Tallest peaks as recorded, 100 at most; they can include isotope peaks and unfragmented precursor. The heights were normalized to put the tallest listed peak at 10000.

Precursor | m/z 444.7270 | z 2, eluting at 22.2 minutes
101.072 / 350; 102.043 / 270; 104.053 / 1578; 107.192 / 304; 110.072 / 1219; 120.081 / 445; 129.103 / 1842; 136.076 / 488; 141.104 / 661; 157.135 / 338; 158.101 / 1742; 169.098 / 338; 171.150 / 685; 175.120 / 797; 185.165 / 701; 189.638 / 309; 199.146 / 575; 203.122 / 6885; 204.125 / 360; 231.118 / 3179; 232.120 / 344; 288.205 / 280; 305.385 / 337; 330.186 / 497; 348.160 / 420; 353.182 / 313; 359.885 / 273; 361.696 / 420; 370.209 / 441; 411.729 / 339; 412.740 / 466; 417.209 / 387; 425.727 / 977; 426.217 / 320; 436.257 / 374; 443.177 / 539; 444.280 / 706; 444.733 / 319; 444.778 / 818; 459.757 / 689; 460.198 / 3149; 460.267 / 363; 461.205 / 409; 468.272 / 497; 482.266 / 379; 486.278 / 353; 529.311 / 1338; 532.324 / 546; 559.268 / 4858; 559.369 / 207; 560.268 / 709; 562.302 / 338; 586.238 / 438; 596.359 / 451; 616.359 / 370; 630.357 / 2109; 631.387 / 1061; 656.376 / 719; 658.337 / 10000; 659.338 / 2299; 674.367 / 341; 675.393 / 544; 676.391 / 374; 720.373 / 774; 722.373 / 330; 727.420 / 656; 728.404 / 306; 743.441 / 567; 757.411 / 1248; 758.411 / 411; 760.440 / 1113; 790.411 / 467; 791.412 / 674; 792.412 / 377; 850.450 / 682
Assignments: 175.120 -> y1 | 460.198 -> y4 | 559.268 -> y5 | 658.337 -> y6 | 757.411 -> y7 | 231.118 -> b2 | 330.186 -> b3 | 203.122 -> a2 | 171.150 -> internal VV-CO | 199.146 -> internal VV | 104.053 -> imm. M | 204.125 -> a2 isotope | 232.120 -> b2 isotope | 461.205 -> y4 isotope | 560.268 -> y5 isotope | 659.338 -> y6 isotope | 758.411 -> y7 isotope
Best candidate: MVVVMD[-18.0106]GR
ID confidence: probable, 85%
Other candidates: -
Formula: C37H65N11O10S2 | Calculated mass: 887.4357 Da | Precursor error: +4.2 ppm | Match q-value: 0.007

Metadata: Species of origin: Desulfofundulus sp. TPOSR. Recorded for this sample: strain: TPOSR (DSM 110707); genome: GCF_011393055.1; material: cells; treatment: lactate (20 mM) as electron donor; time: mid-exponential phase. Digestion was done with trypsin. Fragmentation was carried out by HCD, with Orbitrap Exploris 480 as the instrument.